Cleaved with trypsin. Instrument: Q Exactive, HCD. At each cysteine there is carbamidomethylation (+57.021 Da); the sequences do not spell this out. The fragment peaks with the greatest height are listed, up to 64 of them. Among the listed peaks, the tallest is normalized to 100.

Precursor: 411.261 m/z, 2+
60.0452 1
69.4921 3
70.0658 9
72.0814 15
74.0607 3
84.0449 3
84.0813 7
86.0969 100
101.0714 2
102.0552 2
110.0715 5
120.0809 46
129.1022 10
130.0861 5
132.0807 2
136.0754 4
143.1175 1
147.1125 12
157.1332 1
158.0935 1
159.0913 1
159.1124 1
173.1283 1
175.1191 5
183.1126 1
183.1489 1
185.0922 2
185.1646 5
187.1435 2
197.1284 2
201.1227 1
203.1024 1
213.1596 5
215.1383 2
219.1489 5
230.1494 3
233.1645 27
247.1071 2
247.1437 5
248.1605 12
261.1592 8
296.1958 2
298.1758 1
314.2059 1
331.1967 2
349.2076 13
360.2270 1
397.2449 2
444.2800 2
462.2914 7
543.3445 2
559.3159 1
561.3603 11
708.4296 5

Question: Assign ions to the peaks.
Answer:
| m/z | ion |
|---|---|
| 147.1125 | y1 +K |
| 248.1605 | y2 +T |
| 349.2076 | y3 +T |
| 462.2914 | y4 +L |
| 561.3603 | y5 +V |
| 708.4296 | y6 +F |
| 261.1592 | b2 +LF |
| 360.2270 | b3 +V |
| 129.1022 | y1-H2O |
| 130.0861 | y1-NH3 |
| 230.1494 | y2-H2O |
| 331.1967 | y3-H2O |
| 444.2800 | y4-H2O |
| 543.3445 | y5-H2O |
| 233.1645 | a2 |
| 185.0922 | int TT-H2O |
| 185.1646 | int VL-CO |
| 187.1435 | int LT-CO |
| 197.1284 | int LT-H2O |
| 203.1024 | int TT |
| 213.1596 | int VL |
| 215.1383 | int LT |
| 219.1489 | int FV-CO |
| 247.1437 | int FV |
| 296.1958 | int VLT-H2O |
| 314.2059 | int VLT |
| 72.0814 | immonium V |
| 74.0607 | immonium T |
| 84.0813 | immonium K-NH3 |
| 86.0969 | immonium L/I |
| 120.0809 | immonium F |

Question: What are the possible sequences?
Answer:
#1 LFVLTTK 99%

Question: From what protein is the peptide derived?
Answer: NudC domain-containing protein 1 (NUDCD1, Q96RS6), residues 566 to 572.

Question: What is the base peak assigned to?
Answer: That's immonium L/I at m/z 86.0969, in other words the immonium ion of leucine or isoleucine.